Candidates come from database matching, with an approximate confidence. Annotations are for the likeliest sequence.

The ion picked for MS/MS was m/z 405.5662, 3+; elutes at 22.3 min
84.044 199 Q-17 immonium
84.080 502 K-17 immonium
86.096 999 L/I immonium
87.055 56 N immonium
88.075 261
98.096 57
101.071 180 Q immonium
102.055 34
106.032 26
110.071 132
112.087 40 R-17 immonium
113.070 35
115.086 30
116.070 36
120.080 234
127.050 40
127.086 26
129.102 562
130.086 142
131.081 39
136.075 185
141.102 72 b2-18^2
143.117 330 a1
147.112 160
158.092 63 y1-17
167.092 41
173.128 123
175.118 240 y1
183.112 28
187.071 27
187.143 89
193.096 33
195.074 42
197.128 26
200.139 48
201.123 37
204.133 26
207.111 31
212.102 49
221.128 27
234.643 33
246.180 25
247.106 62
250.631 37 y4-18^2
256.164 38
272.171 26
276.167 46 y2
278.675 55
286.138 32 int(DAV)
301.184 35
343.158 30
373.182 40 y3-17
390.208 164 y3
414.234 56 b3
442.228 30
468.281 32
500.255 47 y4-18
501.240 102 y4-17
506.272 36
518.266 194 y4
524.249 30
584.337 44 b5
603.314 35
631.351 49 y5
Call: (cam)-LKDAVIQNTR
Estimated confidence: more likely than not, 70%
Lower-ranked matches: something unlisted (less likely, 30%)

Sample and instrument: Experimental condition: genotype: wild type. Enzyme used for proteolysis: trypsin. The data were collected using HCD fragmentation.